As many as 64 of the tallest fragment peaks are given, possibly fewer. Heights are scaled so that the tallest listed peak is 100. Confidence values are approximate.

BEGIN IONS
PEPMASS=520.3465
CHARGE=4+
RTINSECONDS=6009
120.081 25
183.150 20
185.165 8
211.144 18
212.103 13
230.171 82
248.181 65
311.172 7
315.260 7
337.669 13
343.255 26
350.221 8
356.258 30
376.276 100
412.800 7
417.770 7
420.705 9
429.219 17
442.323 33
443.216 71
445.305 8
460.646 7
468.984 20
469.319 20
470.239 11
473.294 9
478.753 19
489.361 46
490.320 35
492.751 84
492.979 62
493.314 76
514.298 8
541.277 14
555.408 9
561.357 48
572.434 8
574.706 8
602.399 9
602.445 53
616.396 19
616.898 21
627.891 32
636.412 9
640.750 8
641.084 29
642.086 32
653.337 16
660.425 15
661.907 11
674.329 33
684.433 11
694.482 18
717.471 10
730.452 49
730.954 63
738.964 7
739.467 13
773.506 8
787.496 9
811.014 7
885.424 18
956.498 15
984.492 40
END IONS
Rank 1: (+229.16)-LVLRIPNRGIDLLK(+229.16), probability 99%
Molecular formula: C90[13C]8H174N24[15N]2O22 | Mass error: +3.1 ppm | Explained intensity: 48% | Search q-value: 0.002 | Measured neutral mass: 2077.357 Da | Order not fixed by the main ion series: P6-I10
Explained peaks: 376.276 [y1] | 230.171 [tag ion] | 493.314 [b11(3+) iso1] | 730.954 [b11-NH3(2+) iso1] | 492.979 [b11(3+)] | 602.445 [y3] | 730.452 [b11-NH3(2+)] | 489.361 [y2] | 442.323 [b2] | 627.891 [y9(2+)] | 356.258 [b4(2+)] | 343.255 [b1] | 616.898 [b9-NH3(2+) iso1] | 616.396 [b9-NH3(2+)] | 694.482 [b4-NH3] | 653.337 [int. PNRGID] | 684.433 [y10(2+)] | 717.471 [y4] | 555.408 [b3] | 412.800 [b5(2+)] | 738.964 [b11(2+)] | 315.260 [a1]

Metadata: The material is from Mus musculus. Sample conditions: material: spinal cord, Triton X-100 insoluble fraction; extract: 0.5% Triton X-100 insoluble fraction. The proteins were cleaved with trypsin. Which instrument? Orbitrap Fusion Lumos.